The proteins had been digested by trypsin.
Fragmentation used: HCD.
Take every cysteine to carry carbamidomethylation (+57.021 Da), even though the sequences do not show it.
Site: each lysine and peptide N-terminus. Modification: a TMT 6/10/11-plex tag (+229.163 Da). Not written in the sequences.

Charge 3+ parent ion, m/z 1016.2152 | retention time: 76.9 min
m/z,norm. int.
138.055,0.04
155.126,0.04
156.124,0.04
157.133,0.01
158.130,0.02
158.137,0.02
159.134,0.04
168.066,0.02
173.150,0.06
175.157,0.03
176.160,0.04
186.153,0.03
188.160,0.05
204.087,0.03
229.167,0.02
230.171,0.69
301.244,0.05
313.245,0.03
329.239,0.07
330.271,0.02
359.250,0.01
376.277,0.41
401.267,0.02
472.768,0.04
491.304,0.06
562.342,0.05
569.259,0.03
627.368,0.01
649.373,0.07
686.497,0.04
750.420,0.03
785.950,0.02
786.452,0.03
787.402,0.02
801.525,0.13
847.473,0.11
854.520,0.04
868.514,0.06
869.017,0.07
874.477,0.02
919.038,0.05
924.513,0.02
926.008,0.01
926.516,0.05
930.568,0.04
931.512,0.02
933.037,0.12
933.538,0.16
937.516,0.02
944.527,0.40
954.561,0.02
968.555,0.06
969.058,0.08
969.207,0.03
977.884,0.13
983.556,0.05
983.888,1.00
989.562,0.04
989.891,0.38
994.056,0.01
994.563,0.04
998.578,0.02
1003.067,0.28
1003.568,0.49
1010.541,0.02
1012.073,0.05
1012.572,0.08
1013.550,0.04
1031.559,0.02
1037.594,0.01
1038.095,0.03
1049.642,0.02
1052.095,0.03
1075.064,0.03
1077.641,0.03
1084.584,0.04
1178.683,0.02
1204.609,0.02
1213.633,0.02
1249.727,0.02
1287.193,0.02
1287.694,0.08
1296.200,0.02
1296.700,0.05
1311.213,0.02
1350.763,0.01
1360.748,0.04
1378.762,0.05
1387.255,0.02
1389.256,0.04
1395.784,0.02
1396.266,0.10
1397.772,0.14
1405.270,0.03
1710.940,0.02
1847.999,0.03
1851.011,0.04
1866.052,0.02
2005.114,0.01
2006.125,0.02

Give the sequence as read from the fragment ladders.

The precursor sits at m/z 1016.2152 with charge 3+, so the neutral mass is 3045.624 Da.

Series: y; read from: C-terminus; start: water plus a proton (19.018):
y1 376.277: +357.259 = K(+229.16)
y2 491.304: +115.027 = D
y3 562.342: +71.038 = A
y4 649.373: +87.031 = S
y5 750.420: +101.047 = T
y6 847.473: +97.053 = P
y7 944.527: +97.054 = P
Last y -> MH+ (whole peptide): 2102.10 = residues left unassigned

Reading from the N-terminal end, the b series starts at a proton (1.007):
b1 329.239: +328.232 = V with the terminal +229.16
b2 686.497: +357.258 = K(+229.16)
b3 801.525: +115.028 = D
b4 930.568: +129.043 = E
b5 1077.641: +147.073 = F
b6 1178.683: +101.042 = T
b7 1249.727: +71.044 = A
b8 1378.762: +129.035 = E

The complement of y 944.527 lies 724.35 from b 1378.762: residues left unassigned

The steps fix VKDEFTAE(724.35 Da)PPTSADK, where a mass stands for residues that they leave open.

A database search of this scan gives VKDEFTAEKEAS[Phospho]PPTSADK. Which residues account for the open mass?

K[TMT6plex]EAS[Phospho] weighs 724.336, for the gap of 724.35.
Calculated mass 3045.608 Da; observed 3045.624 Da.

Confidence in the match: almost certain
Fragment annotation: 376.277: y1, 491.304: y2, 562.342: y3, 649.373: y4, 750.420: y5, 847.473: y6, 944.527: y7, 472.768: y7²⁺, 329.239: b1, 686.497: b2, 801.525: b3, 401.267: b3²⁺, 930.568: b4, 1077.641: b5, 1178.683: b6, 1249.727: b7, 1378.762: b8, 868.514: b9²⁺, 933.037: b10²⁺, 968.555: b11²⁺, 359.250: y1-NH3, 926.516: y7-H2O, 1013.550: y8-H3PO4, 1084.584: y9-H3PO4, 1213.633: y10-H3PO4, 785.950: y11-H3PO4²⁺, 1360.748: b8-H2O, 2005.114: b12-H3PO4, 1003.067: b12-H3PO4²⁺, 1287.193: b18-H3PO4²⁺, 301.244: a1, 1049.642: a5, 1350.763: a8, 983.556: precursor-H3PO4³⁺, 1010.541: precursor-NH3³⁺, 569.259: internal PPTSAD, 230.171: cleaved tag, 786.452: y11-H3PO4²⁺+i, 869.017: b9²⁺+i, 933.538: b10²⁺+i, 969.058: b11²⁺+i, 1003.568: b12-H3PO4²⁺+i, 2006.125: b12-H3PO4+i